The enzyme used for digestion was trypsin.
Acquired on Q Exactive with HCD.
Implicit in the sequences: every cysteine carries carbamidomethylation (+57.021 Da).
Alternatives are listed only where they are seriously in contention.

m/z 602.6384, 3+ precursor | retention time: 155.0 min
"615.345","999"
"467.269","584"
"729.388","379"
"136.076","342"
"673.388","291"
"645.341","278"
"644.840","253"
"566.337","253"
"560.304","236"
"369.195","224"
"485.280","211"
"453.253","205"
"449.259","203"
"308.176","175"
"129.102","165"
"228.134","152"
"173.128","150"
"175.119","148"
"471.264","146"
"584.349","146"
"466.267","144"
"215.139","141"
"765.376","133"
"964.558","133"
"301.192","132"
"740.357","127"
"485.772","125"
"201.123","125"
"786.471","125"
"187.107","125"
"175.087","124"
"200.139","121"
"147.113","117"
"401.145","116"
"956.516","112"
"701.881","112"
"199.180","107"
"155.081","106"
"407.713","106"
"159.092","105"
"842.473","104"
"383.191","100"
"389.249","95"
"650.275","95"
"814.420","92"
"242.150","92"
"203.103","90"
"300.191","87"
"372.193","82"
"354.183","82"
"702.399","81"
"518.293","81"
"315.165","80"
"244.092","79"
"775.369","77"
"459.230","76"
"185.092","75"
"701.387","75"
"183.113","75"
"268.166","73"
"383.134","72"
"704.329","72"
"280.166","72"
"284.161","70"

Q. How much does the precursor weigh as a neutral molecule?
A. Neutral mass: 1804.893 Da; formula: (m/z − 1.00728) × 3.

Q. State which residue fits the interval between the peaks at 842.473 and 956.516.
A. The gap equals 114.043 and corresponds to asparagine (N), which has a residue mass of 114.043.

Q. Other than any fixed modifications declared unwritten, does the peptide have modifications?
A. No, nothing to report.

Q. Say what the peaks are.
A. 175.119 [y_1 +R], 389.249 [y_3 +TI], 518.293 [y_4 +E], 615.345 [y_5 +P], 308.176 [y_5++], 729.388 [y_6 +N], 842.473 [y_7 +I], 956.516 [y_8 +N], 650.275 [b_6], 300.191 [int VSI], 315.165 [int QVS], 136.076 [imm(Y)]

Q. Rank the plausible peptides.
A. SGYDQVSININPETIR
How sure: near certain